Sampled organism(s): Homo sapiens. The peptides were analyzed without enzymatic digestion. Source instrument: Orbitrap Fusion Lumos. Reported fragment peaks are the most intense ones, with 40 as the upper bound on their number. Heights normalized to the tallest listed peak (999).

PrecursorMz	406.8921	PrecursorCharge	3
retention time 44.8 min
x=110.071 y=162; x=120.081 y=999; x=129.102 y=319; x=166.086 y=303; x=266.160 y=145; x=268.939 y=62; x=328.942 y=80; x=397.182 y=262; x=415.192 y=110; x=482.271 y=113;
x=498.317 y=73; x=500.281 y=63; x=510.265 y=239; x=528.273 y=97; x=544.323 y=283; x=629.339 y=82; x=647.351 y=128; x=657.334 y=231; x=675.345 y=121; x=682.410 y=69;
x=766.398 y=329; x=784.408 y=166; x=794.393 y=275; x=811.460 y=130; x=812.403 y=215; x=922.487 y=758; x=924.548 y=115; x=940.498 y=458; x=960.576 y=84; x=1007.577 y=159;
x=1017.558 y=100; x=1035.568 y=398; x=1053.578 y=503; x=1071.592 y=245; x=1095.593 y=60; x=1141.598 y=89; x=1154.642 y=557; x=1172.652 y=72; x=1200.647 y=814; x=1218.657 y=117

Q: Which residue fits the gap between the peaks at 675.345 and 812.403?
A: Observed 137.058, residue mass 137.059, matched to histidine (H).

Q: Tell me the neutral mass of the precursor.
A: 1217.654 Da, from (m/z − 1.00728) × 3.

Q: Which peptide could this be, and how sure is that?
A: EERLFHKLF
Estimated confidence: 0.99

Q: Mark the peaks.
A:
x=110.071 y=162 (imm H); x=120.081 y=999 (imm F); x=129.102 y=319 (none); x=166.086 y=303 (y(1)); x=266.160 y=145 (int. HK); x=268.939 y=62 (none); x=328.942 y=80 (none); x=397.182 y=262 (b(3)-H2O); x=415.192 y=110 (b(3)); x=482.271 y=113 (none);
x=498.317 y=73 (none); x=500.281 y=63 (a(4)); x=510.265 y=239 (b(4)-H2O); x=528.273 y=97 (b(4)); x=544.323 y=283 (y(4)); x=629.339 y=82 (none); x=647.351 y=128 (a(5)); x=657.334 y=231 (b(5)-H2O); x=675.345 y=121 (b(5)); x=682.410 y=69 (none);
x=766.398 y=329 (none); x=784.408 y=166 (a(6)); x=794.393 y=275 (b(6)-H2O); x=811.460 y=130 (none); x=812.403 y=215 (b(6)); x=922.487 y=758 (b(7)-H2O); x=924.548 y=115 (none); x=940.498 y=458 (b(7)); x=960.576 y=84 (y(7)); x=1007.577 y=159 (none);
x=1017.558 y=100 (none); x=1035.568 y=398 (b(8)-H2O); x=1053.578 y=503 (b(8)); x=1071.592 y=245 (none); x=1095.593 y=60 (none); x=1141.598 y=89 (none); x=1154.642 y=557 (none); x=1172.652 y=72 (none); x=1200.647 y=814 (none); x=1218.657 y=117 (p)